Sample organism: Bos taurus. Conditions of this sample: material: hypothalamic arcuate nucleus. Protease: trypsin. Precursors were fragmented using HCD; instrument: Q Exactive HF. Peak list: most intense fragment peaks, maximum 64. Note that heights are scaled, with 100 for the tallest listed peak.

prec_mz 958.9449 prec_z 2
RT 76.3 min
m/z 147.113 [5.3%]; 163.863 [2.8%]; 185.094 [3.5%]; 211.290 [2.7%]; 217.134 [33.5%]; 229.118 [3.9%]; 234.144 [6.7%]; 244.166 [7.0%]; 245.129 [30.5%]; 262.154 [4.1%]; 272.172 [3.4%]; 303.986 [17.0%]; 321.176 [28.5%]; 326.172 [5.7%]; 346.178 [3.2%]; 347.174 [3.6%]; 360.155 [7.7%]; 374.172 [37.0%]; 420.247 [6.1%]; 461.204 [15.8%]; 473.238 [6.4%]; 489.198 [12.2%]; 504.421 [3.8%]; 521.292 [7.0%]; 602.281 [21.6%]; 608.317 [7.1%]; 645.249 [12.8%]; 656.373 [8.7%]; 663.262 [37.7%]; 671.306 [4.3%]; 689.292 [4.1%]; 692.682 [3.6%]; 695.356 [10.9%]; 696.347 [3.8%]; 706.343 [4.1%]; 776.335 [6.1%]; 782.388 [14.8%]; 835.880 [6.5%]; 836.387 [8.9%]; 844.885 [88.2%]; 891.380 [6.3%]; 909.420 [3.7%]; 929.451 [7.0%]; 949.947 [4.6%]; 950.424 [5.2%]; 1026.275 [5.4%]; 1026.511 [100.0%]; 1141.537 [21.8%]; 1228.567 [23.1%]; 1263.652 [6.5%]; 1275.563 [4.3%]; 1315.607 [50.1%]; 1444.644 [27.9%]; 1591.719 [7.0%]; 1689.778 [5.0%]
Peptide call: LDPFESSDPFSSSTVSSK
Confidence: 0.99
Modified residues: none | Formula: C83H125N19O33 | Theoretical neutral mass: 1915.8687 Da | Intensity explained: 85% | Backbone bonds with an ion: 16 of 17 | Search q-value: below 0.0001 | Protein: Epidermal growth factor receptor substrate 15-like 1 (EPS15L1, A0A3Q1MMI6) | Taxon: Bos taurus | Precursor neutral mass: 1915.875 Da
What each peak is: 147.113 y1, 234.144 y2, 321.176 y3, 420.247 y4, 521.292 y5, 608.317 y6, 695.356 y7, 782.388 y8, 929.451 y9, 1026.511 y10, 1141.537 y11, 1228.567 y12, 1315.607 y13, 1444.644 y14, 1591.719 y15, 844.885 y16(2+), 229.118 b2, 326.172 b3, 473.238 b4, 602.281 b5, 776.335 b7, 891.380 b8, 835.880 y16-H2O(2+), 671.306 b6-H2O, 949.947 p-H2O(2+), 950.424 p-NH3(2+), 217.134 internal-PF-CO, 245.129 internal-PF, 360.155 internal-DPF, 374.172 internal-PFE, 461.204 internal-PFES, 489.198 internal-DPFE, 663.262 internal-PFESSD, 836.387 y16-H2O(2+) 13C